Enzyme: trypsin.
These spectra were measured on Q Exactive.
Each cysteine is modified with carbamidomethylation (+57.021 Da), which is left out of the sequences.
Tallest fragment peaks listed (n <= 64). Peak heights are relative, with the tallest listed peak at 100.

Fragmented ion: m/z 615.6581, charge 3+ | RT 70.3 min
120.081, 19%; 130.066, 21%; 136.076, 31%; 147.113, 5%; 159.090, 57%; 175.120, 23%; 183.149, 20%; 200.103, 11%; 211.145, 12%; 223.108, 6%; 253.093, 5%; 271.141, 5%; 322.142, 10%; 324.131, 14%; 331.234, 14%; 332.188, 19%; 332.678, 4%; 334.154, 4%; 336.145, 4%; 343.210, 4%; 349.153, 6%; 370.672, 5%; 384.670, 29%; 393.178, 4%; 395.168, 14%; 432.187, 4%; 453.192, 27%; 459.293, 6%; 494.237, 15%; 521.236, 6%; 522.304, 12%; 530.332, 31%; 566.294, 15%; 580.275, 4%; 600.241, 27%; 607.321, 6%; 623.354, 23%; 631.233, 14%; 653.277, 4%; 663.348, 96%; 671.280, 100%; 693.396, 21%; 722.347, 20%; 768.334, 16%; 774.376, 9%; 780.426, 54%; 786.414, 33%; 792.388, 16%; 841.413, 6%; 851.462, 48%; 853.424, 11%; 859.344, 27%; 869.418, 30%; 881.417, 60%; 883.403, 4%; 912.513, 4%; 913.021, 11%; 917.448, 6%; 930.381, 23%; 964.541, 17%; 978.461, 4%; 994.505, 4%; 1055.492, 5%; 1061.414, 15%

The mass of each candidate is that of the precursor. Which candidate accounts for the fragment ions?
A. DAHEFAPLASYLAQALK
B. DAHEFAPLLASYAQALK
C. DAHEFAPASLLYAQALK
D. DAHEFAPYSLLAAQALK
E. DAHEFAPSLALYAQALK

The answer is DAHEFAPLLASYAQALK, option B. Ion types: b and y; matched: 13 for A, 16 for B, 12 for C, 11 for D and 12 for E.

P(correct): 0.99
Peak identities:
- 147.113: y1
- 331.234: y3
- 459.293: y4
- 530.332: y5
- 693.396: y6
- 780.426: y7
- 851.462: y8
- 964.541: y9
- 324.131: b3
- 600.241: b5
- 671.280: b6
- 336.145: b6²⁺
- 768.334: b7
- 384.670: b7²⁺
- 881.417: b8
- 994.505: b9
- 653.277: b6-H2O
- 841.413: b16-NH3²⁺
- 853.424: a8
- 183.149: int(PL-CO)
- 200.103: int(AQ)
- 211.145: int(PL)
- 271.141: int(AQA)
- 322.142: int(ASY)
- 393.178: int(ASYA)
- 120.081: immonium F
- 136.076: immonium Y
Probably mixed in: AAHDVLDFWEPLYDR, 3+, precursor 616.30. Ions: y1 175.120, b4 395.168, b5 494.237, y4 566.294, b6 607.321, y5 663.348, b7 722.347, y6 792.388, b8 869.418, b9 1055.492